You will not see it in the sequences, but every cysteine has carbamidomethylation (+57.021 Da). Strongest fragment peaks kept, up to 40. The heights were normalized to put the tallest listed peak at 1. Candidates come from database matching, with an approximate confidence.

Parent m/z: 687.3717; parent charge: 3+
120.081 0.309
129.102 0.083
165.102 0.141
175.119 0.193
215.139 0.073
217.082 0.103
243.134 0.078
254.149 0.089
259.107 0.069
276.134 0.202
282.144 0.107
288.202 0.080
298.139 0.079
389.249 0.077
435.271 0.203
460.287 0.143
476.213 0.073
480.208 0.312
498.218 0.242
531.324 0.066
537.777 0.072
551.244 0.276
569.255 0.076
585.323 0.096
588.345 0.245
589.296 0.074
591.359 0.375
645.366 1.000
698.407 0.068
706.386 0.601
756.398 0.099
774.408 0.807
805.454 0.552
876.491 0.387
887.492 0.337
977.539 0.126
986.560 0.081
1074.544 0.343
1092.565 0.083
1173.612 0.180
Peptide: FQEALKDLEVLEGGAATLR, probability 99%
PTMs: none; Molecular formula: C91H150N24O30; Share of listed intensity explained: 54%; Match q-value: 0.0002; Protein: Obscurin (OBSCN, Q5VST9); Species: Homo sapiens; Measured neutral mass: 2059.093 Da
Fragment matches: 175.119 y1, 288.202 y2, 389.249 y3, 460.287 y4, 531.324 y5, 588.345 y6, 645.366 y7, 774.408 y8, 887.492 y9, 986.560 y10, 276.134 b2, 476.213 b4, 589.296 b5, 1074.544 b9, 537.777 b9++, 1173.612 b10, 756.398 y8-H2O, 259.107 b2-NH3, 215.139 int. TL, 243.134 int. LE, 120.081 Imm-F

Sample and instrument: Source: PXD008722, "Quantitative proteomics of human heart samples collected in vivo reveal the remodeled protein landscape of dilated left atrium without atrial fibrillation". The sample was sourced from Homo sapiens. Experimental condition: material: right atrium biopsy; clinical group: mitral valve regurgitation; fraction: 8. Digestion enzyme: trypsin. Fragment spectra were generated by HCD and measured on Q Exactive.